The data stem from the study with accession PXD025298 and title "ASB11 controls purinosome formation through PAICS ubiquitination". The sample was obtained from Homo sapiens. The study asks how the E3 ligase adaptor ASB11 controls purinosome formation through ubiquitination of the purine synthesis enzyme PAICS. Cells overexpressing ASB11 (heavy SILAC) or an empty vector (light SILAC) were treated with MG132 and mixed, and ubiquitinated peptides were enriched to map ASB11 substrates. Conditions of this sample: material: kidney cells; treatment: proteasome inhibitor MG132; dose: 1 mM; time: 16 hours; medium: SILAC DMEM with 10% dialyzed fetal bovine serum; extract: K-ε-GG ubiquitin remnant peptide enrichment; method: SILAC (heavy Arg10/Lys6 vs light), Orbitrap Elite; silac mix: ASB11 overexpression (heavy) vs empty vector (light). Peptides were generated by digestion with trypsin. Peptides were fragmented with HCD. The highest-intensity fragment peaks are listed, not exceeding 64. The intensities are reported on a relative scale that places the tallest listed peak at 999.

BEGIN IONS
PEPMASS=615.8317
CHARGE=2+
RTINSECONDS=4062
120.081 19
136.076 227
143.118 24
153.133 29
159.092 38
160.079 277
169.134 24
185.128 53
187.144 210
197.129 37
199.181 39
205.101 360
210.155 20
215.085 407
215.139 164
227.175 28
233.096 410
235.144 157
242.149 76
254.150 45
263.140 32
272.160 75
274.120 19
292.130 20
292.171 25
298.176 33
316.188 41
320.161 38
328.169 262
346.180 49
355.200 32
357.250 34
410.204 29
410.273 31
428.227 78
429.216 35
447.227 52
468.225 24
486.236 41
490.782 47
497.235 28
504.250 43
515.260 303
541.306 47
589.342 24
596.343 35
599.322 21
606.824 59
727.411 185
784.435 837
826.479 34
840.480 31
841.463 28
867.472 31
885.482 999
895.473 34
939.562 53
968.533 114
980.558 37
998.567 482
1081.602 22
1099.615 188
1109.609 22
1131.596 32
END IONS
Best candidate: MTLTGIVSWGR(+10.01) [99%]
Modifications: a heavy SILAC label on R11; Elemental formula: C48[13C]6H89N11[15N]4O15S; Mass error: +1.8 ppm; Intensity explained: 79%; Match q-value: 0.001; Order not shown by the fragments: I6-V7
Explained peaks: 159.09 -> imm(W); 185.13 -> y(1); 187.14 -> internal TL-CO; 197.13 -> internal TL-H2O; 205.10 -> a(2); 215.09 -> b(2)-H2O; 215.14 -> internal TL; 233.10 -> b(2); 242.15 -> y(2); 254.15 -> internal LTG-H2O; 272.16 -> internal LTG; 274.12 -> internal SW; 298.18 -> internal TLT-H2O; 316.19 -> internal TLT; 328.17 -> b(3)-H2O; 346.18 -> b(3); 428.23 -> y(3); 429.22 -> b(4)-H2O; 447.23 -> b(4); 486.24 -> b(5)-H2O; 490.78 -> y(9)-H2O^2+; 504.25 -> b(5); 515.26 -> y(4); 541.31 -> y(10)-H2O^2+; 599.32 -> b(6)-H2O; 606.82 -> parent-H2O^2+; 727.41 -> y(6); 784.44 -> y(7); 867.47 -> y(8)-H2O; 885.48 -> y(8); 980.56 -> y(9)-H2O; 998.57 -> y(9); 1081.60 -> y(10)-H2O; 1099.62 -> y(10)